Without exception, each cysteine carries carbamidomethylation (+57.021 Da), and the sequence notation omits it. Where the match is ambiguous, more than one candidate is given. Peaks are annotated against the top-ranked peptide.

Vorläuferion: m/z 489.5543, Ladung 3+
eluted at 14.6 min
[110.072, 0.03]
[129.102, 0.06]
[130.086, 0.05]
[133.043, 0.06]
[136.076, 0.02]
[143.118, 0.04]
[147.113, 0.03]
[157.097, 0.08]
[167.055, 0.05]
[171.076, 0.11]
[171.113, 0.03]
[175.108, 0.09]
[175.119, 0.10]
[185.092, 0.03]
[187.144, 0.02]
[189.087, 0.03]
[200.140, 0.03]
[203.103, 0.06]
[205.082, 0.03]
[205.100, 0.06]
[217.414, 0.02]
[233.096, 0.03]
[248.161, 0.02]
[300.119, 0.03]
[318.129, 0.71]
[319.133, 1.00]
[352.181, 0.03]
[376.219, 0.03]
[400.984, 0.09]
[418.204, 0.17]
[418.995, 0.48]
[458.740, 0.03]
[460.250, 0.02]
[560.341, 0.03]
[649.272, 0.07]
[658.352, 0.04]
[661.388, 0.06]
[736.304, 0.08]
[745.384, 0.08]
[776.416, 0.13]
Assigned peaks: y4 = 418.204, y1 = 175.119, y7 = 736.304, y6 = 649.272, a1 = 133.043
Candidate peptides:
  CNK(+114.04)TLSCAGADR, 90%
Modified residues: a diglycine remnant of ubiquitin on K3 | Formula: C55H95N21O22S2 | Explained intensity: 11% | Backbone bonds with an ion: 4 of 11 | Source protein: 60s ribosomal protein l10 (A0A0F7SYR7) | Protein positions: 99-110 | Residues whose order the peaks leave open: C1-L5, C7-A8, G9-D11

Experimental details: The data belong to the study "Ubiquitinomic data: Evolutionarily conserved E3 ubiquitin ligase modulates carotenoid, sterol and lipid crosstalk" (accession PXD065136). Material from Phaffia rhodozyma was analysed. Experimental condition: strain: CBS 6938; material: cells; time: 12 h culture; extract: K-ε-GG ubiquitin remnant peptide enrichment. The enzyme used for digestion was trypsin. Acquisition: HCD on Q Exactive HF-X.